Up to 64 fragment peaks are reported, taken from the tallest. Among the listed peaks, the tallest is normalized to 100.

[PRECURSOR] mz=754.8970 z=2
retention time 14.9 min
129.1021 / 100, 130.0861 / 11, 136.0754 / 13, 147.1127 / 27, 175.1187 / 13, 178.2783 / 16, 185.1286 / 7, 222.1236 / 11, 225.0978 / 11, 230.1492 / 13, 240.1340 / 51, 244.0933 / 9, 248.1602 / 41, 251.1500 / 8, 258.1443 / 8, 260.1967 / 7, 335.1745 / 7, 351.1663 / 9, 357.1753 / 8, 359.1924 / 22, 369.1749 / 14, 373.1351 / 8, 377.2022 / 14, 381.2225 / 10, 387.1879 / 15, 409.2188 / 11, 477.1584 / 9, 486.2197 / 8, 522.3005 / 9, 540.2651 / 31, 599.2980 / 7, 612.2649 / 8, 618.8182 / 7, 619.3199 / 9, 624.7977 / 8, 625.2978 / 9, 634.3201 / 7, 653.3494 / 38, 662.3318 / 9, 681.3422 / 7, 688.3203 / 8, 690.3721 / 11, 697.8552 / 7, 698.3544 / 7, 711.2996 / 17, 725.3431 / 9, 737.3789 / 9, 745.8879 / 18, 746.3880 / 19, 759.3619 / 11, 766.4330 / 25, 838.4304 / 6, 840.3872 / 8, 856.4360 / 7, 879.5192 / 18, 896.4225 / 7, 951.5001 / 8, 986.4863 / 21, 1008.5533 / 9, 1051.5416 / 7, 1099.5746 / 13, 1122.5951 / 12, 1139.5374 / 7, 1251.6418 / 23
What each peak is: 147.1127 y1, 248.1602 y2, 377.2022 y3, 540.2651 y4, 653.3494 y5, 766.4330 y6, 879.5192 y7, 1008.5533 y8, 1122.5951 y9, 1251.6418 y10, 690.3721 y11²⁺, 258.1443 b2, 387.1879 b3, 856.4360 b7, 129.1021 y1-H2O, 130.0861 y1-NH3, 240.1340 b2-H2O, 369.1749 b3-H2O, 612.2649 b5-H2O, 725.3431 b6-H2O, 838.4304 b7-H2O, 230.1492 a2, 359.1924 a3, 745.8879 parent-H2O²⁺, 746.3880 parent-NH3²⁺, 244.0933 internal-EN, 357.1753 internal-NEI, 373.1351 internal-ENE, 486.2197 internal-ENEI, 136.0754 immonium Y
Sequence: EKENEIILYETK (confidence 0.99)
PTMs: none
Formula: C67H109N15O24
Cleavages seen: 11 of 11
Taxon: Mus musculus
Neutral mass: 1507.779 Da
Stretches of unproven order: none

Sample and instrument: The sample comes from Mus musculus. Recorded for this sample: material: chromatoid body from testis; genotype: Smg6 germ-cell conditional knockout (Ngn3-Cre); extract: DDX4 immunoprecipitation (chromatoid body isolation). For digestion, trypsin was used. Peptides were fragmented with HCD and the spectra were recorded on LTQ Orbitrap Elite.